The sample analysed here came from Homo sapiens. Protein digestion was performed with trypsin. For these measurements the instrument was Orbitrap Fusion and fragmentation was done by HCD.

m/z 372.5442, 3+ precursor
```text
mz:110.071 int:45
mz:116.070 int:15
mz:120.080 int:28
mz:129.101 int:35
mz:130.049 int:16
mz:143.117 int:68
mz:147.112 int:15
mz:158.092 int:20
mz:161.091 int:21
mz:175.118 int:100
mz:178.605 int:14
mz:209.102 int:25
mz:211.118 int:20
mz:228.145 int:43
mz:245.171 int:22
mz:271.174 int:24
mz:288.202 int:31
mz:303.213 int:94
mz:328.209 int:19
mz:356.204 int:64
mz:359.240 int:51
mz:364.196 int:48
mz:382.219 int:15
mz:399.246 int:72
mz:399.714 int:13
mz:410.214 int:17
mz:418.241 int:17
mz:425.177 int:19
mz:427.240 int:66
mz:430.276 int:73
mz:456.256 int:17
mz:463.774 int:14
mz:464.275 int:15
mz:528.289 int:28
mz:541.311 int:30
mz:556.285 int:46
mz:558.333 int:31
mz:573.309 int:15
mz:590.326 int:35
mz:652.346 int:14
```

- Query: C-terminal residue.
  Lysine, K.

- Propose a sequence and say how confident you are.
  * ARVEELDRK: 0.99

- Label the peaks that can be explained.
  y1 at 147.112; y2 at 303.213; y3 at 418.241; b2 at 228.145; b4 at 456.256; y1-H2O at 129.101; b2-NH3 at 211.118

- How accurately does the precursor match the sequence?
  We calculate m/z 372.5438, so the error is +1.2 ppm.